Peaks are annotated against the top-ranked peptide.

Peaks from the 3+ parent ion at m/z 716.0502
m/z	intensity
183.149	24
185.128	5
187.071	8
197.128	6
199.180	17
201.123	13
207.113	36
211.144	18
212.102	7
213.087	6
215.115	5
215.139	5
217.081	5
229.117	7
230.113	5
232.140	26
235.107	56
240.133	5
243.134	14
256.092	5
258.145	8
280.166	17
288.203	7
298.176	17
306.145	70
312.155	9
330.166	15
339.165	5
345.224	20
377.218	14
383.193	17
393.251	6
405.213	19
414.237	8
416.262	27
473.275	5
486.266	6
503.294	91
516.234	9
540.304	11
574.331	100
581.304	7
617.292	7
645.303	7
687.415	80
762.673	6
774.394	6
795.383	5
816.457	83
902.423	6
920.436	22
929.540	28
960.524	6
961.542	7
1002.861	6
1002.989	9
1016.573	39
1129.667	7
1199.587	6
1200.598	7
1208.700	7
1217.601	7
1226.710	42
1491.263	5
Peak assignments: 232.14 y2 +GR, 345.22 y3 +L, 416.26 y4 +A, 503.29 y5 +S, 574.33 y6 +A, 687.42 y7 +L, 816.46 y8 +E, 929.54 y9 +L, 1016.57 y10 +S, 1129.67 y11 +L, 1226.71 y12 +P, 235.11 b2 +AY, 306.15 b3 +A, 405.21 b4 +V, 920.44 b9, 1217.60 b12 +PLS, 215.12 y2-NH3, 486.27 y5-NH3, 1208.70 y12-H2O, 902.42 b9-H2O, 1199.59 b12-H2O, 207.11 a2, 377.22 a4, 183.15 int PL-CO, 185.13 int LA, 187.07 int GE, 201.12 int LS, 211.14 int PL, 212.10 int ASA-H2O, 215.14 int LE-CO, 217.08 int DT, 229.12 int LD, 230.11 int ASA, 243.13 int LE, 280.17 int PLS-H2O, 298.18 int PLS, 312.16 int LDT-H2O, 330.17 int LDT, 540.30 int PLSLE, 1200.60 b12-H2O 13C
Candidate sequences: {"AYAVLDTGEPLSLELASALGR": "99%"}
PTMs: none; Molecular formula: C95H156N24O32; Precursor error: -1.4 ppm; Bonds covered: 14 of 20; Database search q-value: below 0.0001; Protein match: Biotin synthase (bioB, Q8KGB6); Protein positions: 12-32; Neutral mass: 2145.129 Da

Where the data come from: The material is from Chlorobaculum tepidum TLS. Proteolytic enzyme: trypsin. How were the ions fragmented? By HCD.